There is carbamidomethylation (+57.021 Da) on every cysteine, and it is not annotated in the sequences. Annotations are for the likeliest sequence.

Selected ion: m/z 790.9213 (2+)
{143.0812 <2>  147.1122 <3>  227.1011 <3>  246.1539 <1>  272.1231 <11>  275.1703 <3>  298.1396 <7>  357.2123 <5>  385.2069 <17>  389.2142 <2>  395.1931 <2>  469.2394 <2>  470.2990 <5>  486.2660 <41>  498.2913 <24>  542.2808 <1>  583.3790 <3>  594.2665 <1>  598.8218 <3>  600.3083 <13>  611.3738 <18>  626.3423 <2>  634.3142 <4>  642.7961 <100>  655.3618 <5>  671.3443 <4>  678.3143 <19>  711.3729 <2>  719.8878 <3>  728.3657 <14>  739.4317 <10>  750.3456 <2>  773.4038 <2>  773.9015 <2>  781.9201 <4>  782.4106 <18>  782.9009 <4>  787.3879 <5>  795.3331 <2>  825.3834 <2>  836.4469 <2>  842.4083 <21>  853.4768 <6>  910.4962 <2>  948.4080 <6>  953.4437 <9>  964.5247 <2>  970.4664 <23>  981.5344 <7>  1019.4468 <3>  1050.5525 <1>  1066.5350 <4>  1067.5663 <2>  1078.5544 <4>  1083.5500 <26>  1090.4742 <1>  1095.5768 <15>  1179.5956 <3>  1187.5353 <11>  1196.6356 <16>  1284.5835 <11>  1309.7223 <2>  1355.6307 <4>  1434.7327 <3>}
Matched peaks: y1 = 147.1122 | y2 = 275.1703 | y3 = 389.2142 | y4 = 486.2660 | y5 = 600.3083 | y6 = 671.3443 | y7 = 728.3657 | y8 = 842.4083 | y9 = 970.4664 | y10 = 1083.5500 | y10^2+ = 542.2808 | y11 = 1196.6356 | y11^2+ = 598.8218 | y12 = 1309.7223 | y12^2+ = 655.3618 | y13^2+ = 719.8878 | b2 = 143.0812 | b3 = 272.1231 | b4 = 385.2069 | b5 = 498.2913 | b6 = 611.3738 | b7 = 739.4317 | b8 = 853.4768 | b9 = 910.4962 | b10 = 981.5344 | b11 = 1095.5768 | b14 = 1434.7327 | y4-17 = 469.2394 | y8-17 = 825.3834 | y9-17 = 953.4437 | y13-17^2+ = 711.3729 | b8-17 = 836.4469 | b11-17 = 1078.5544 | a4 = 357.2123 | a5 = 470.2990 | a6 = 583.3790 | prec-18^2+ = 781.9201 | prec-17^2+ = 782.4106
Suggested sequence: AAEILLQNGANPNQK, near certain
Mods: none; Chemical formula: C67H113N21O23; Intensity explained: 63%; Measured neutral mass: 1579.828 Da

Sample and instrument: Sample details: run type: standard. The method of fragmentation was HCD. Sample: chemically synthesised peptides.